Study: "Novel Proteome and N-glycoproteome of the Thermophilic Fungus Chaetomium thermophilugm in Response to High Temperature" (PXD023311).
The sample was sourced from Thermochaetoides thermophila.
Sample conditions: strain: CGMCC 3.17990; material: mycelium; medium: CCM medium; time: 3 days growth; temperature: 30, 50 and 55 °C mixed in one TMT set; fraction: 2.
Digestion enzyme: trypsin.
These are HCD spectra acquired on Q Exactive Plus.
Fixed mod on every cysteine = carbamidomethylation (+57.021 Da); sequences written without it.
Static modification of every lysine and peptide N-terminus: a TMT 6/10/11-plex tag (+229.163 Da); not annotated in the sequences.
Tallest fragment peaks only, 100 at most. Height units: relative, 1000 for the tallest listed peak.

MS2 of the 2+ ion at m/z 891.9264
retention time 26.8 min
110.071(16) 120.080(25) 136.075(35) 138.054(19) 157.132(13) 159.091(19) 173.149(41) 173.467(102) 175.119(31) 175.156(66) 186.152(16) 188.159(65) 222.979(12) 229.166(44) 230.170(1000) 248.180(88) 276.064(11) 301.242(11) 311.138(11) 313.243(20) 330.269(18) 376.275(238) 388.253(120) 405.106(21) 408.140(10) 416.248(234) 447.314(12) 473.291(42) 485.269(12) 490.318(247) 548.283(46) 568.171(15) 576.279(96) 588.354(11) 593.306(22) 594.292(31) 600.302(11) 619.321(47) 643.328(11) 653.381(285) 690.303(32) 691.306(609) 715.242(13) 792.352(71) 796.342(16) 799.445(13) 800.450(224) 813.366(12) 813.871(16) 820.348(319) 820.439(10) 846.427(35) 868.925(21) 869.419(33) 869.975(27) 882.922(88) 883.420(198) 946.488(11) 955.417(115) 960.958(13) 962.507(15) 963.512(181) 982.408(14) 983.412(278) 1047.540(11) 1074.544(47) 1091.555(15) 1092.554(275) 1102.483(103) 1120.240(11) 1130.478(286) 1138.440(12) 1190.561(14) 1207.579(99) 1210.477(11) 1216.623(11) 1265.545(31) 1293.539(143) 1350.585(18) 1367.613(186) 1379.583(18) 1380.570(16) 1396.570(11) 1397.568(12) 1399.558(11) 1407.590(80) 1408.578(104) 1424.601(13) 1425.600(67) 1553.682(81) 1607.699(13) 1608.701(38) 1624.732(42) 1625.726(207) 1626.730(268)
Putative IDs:
1. WCDEYFYNK, very strong
Formula: C78[13C]8H117N15[15N]2O22S | Theoretical neutral mass: 1781.8489 Da | Matched intensity: 75% | Bonds covered: 8 of 8 | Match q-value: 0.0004 | Protein: coproporphyrinogen oxidase (CTHT_0005000, G0RY10) | Protein positions: 200-208 | Order taken from the database: none
Explained peaks:
ion	m/z
Imm-F	120.080
Imm-Y	136.075
Imm-W	159.091
whole tag	230.170
internal CD	276.064
internal YF	311.138
y1	376.275
a1	388.253
internal CDE	405.106
internal DEY	408.140
b1	416.248
y2-NH3	473.291
y2	490.318
a2	548.283
internal CDEY	568.171
b2	576.279
y3	653.381
b3	691.306
a4	792.352
y4	800.450
b4	820.348
prec-H2O^2	882.922
prec-NH3^2	883.420
y5-NH3	946.488
a5	955.417
y5	963.512
b5	983.412
y6-H2O	1074.544
y6	1092.554
a6	1102.483
b6	1130.478
y7-NH3	1190.561
y7	1207.579
a7	1265.545
b7	1293.539
y8-NH3	1350.585
y8	1367.613
a8	1379.583
b8	1407.590